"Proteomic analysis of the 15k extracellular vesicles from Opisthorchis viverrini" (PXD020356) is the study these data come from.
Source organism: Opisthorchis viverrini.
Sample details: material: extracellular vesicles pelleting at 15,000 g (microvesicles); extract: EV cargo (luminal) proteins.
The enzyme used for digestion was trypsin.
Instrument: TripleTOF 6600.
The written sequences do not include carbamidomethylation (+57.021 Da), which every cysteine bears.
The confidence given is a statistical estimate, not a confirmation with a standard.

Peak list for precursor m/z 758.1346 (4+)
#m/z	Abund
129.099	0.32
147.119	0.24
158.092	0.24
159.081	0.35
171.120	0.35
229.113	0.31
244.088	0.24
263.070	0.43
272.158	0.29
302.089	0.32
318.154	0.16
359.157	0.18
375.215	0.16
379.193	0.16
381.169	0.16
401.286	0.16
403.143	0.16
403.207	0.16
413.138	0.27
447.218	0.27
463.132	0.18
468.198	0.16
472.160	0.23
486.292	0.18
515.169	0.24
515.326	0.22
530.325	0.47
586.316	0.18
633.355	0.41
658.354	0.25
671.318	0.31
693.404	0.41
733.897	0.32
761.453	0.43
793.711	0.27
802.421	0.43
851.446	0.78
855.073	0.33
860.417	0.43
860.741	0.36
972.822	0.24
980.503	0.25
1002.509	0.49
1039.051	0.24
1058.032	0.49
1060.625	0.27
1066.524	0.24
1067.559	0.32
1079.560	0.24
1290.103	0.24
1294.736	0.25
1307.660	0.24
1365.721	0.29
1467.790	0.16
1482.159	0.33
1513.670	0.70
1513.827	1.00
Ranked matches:
#1 IGTPDDPEKFEDIHKEVVESAYEIIR (highly likely)
Modifications: none; Molecular formula: C135H209N33O46; Calculated monoisotopic mass: 3028.5029 Da; Intensity explained: 20%; Protein: L-lactate dehydrogenase (T265_09045, A0A075A688); Location: 214-239; Order not shown by the fragments: G2-T3, P4-K9, F10-K15, E16-V17, S20-A21, I24-R26
Fragment annotation: 851.446: y7 | 530.325: y4 | 693.404: y5 | 272.158: b3 | 980.503: y8 | 158.092: y1-NH3 | 972.822: y25^3 | 1039.051: y17^2 | 1079.560: y9 | 1307.660: y11 | 401.286: y3